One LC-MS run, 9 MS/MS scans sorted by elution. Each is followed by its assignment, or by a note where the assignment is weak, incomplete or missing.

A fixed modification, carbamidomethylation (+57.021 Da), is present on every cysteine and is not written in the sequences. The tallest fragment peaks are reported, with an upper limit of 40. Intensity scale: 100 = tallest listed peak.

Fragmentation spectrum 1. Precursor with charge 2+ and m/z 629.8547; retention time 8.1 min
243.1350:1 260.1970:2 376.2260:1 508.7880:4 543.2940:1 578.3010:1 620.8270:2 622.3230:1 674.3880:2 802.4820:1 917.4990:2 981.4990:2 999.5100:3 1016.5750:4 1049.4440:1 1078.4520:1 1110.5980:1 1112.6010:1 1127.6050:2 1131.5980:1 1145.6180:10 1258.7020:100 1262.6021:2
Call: IEVDKNGKDLK, 0.99
Formula: C54H95N15O19
Precursor mass error: +1.6 ppm
Intensity explained: 90%
Cleavages seen: 7 of 10
Protein match: Versican core protein (VCAN, P13611)
Peak assignments: b2 at 243.14, y2 at 260.20, y9++ at 508.79, y6 at 674.39, y7 at 802.48, y8 at 917.50, b9-H2O at 981.50, b9 at 999.51, y9 at 1016.58, b10 at 1112.60, y10-H2O at 1127.61, y10 at 1145.62, p at 1258.70

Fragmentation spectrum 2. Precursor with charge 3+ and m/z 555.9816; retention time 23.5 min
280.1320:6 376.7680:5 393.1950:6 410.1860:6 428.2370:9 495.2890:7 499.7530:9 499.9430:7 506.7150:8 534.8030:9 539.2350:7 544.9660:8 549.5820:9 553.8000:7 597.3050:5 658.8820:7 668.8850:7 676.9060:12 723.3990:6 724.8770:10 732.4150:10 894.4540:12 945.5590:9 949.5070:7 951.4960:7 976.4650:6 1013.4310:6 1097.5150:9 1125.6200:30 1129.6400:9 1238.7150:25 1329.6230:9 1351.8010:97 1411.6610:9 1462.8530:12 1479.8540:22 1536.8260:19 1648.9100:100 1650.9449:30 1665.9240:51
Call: WQLLHRPQVGYIR, 0.90
Formula: C78H120N24O17
Precursor mass error: -2.0 ppm
Intensity explained: 31%
Cleavages seen: 4 of 12
Protein match: Thrombospondin-3 (THBS3, P49746)
Peak assignments: b3 at 428.24, y9 at 1125.62, y10 at 1238.72, y11 at 1351.80, y12-NH3 at 1462.85, y12 at 1479.85

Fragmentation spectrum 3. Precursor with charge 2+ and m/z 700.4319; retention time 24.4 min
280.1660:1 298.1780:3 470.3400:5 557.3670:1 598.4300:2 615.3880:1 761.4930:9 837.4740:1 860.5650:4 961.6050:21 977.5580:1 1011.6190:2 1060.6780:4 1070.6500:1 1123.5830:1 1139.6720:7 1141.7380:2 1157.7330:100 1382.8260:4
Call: EIPVTVYKPIIK, 0.99
Formula: C68H114N14O17
Precursor mass error: +0.4 ppm
Intensity explained: 87%
Cleavages seen: 7 of 11
Protein match: Isoform 2 of Periostin (POSTN, Q15063-2)
Peak assignments: internal-PVT-H2O at 280.17, internal-PVT at 298.18, y4 at 470.34, y5 at 598.43, y6 at 761.49, y7 at 860.57, y8 at 961.61, y9 at 1060.68, y10 at 1157.73

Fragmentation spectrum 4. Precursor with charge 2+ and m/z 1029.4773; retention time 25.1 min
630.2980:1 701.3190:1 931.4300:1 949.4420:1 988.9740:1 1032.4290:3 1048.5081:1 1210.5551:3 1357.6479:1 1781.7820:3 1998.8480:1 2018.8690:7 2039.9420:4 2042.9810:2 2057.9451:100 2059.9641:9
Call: LYHSEAFTVNFGDTEEAK, 0.90
Formula: C92H132N22O32
Precursor mass error: +1.1 ppm
Intensity explained: 80%
Cleavages seen: 6 of 17
Protein match: Alpha-1-antitrypsin (SERPINA1, P01009)
Peak assignments: b5 at 630.30, b6 at 701.32, b8-H2O at 931.43, b8 at 949.44, b9 at 1048.51, y11 at 1210.56, y12 at 1357.65, y16 at 1781.78, p at 2057.95

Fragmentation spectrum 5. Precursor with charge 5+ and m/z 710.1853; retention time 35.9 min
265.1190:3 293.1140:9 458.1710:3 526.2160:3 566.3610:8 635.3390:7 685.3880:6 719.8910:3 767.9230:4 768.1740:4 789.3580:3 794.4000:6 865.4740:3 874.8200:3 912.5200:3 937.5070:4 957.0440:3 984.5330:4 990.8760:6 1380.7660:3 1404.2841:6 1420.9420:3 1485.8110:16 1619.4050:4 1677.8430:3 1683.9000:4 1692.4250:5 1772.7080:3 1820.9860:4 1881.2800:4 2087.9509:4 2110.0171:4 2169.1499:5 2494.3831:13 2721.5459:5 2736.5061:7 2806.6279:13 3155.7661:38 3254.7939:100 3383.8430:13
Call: YEVSVYALKDTLTSRPAQGVVTTLENVSPPRR, 0.90
Formula: C156H256N44O50
Precursor mass error: +1.7 ppm
Intensity explained: 60%
Cleavages seen: 8 of 31
Protein match: Fibronectin (FN1, P02751)
Peak assignments: a2 at 265.12, b2 at 293.11, y11++ at 635.34, y24+++ at 874.82, y25+++ at 912.52, y30-NH3++ at 1619.41, y31-NH3++ at 1683.90, y31++ at 1692.43, y17 at 1820.99, y23 at 2494.38, y29 at 3155.77, y30 at 3254.79, y31 at 3383.84

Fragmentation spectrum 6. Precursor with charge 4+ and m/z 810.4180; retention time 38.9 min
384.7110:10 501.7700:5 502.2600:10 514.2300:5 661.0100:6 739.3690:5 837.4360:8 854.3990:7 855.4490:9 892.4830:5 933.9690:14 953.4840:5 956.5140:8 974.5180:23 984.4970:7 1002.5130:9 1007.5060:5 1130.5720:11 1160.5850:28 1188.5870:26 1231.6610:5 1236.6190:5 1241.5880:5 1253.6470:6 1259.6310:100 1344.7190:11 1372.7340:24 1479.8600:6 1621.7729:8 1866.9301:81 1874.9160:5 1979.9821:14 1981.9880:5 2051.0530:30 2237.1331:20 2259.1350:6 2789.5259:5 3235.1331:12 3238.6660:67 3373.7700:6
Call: RFLVHDSFWALPEQFLGNKVDSYGGSLR, 0.90
Formula: C150H220N40O41
Precursor mass error: +2.1 ppm
Intensity explained: 61%
Cleavages seen: 9 of 27
Protein match: Basement membrane-specific heparan sulfate proteoglycan core protein (HSPG2, P98160)
Peak assignments: b6++ at 384.71, y7 at 739.37, b7-H2O at 837.44, y8 at 854.40, b7 at 855.45, y17++ at 933.97, a8 at 974.52, b26+++ at 984.50, b8 at 1002.51, b9 at 1188.59, b10 at 1259.63, a11 at 1344.72, b11 at 1372.73, y17 at 1866.93, y19 at 2051.05, y20 at 2237.13

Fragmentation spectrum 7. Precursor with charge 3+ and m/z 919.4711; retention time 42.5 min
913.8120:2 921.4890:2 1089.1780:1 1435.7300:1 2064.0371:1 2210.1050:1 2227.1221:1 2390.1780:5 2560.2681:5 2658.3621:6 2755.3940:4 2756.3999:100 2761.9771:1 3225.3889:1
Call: VPGLYYFVYHASHTANLCVLLYR, 0.60
Peak assignments: p-NH3+++ at 913.81, b8-H2O at 921.49, y17 at 2064.04, y18-NH3 at 2210.11, y18 at 2227.12, y19 at 2390.18, y21 at 2560.27, p at 2756.40

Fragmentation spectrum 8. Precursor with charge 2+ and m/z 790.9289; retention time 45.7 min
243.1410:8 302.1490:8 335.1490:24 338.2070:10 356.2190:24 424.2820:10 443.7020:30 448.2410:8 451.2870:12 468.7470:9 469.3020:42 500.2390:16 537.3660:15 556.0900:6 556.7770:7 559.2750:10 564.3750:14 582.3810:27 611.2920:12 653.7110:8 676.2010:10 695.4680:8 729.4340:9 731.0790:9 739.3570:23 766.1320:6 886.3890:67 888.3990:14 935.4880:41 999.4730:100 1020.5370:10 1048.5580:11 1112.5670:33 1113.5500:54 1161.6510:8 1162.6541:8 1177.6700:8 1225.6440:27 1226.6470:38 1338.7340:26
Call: ELLLLLM[Oxidation]QYLCR, 0.99
Formula: C71H121N17O19S2
Precursor mass error: -2.1 ppm
Intensity explained: 71%
Cleavages seen: 9 of 11
Protein match: Adipocyte enhancer-binding protein 1 (AEBP1, Q8IUX7)
Peak assignments: y2 at 335.15, b3-H2O at 338.21, b3 at 356.22, y6++ at 443.70, y3 at 448.24, b4-H2O at 451.29, b4 at 469.30, y7++ at 500.24, y8++ at 556.78, b5-H2O at 564.38, b5 at 582.38, y4 at 611.29, b6 at 695.47, y5 at 739.36, y6 at 886.39, y7 at 999.47, y8-CH4SO at 1048.56, y8 at 1112.57, y9-CH4SO at 1161.65, y9-CH4SO isotope at 1162.65, y9 at 1225.64, y9 isotope at 1226.65, y10 at 1338.73

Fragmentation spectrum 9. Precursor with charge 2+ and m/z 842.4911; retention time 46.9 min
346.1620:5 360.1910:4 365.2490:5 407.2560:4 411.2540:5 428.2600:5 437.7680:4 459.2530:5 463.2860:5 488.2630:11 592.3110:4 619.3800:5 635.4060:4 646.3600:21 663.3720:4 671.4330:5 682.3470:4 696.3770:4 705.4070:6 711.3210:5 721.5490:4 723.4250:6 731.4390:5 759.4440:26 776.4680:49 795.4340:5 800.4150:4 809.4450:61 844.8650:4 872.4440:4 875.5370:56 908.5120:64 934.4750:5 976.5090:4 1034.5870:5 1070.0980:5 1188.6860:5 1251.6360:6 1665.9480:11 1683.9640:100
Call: HALSIWLSVIVFGNK, 0.60
Peak assignments: y7-NH3 at 759.44, y7 at 776.47, b8 at 908.51, p at 1683.96

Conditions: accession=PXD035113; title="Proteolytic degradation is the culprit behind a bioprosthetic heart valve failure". Organism of origin: Homo sapiens. The protease used was trypsin. Measured on maXis.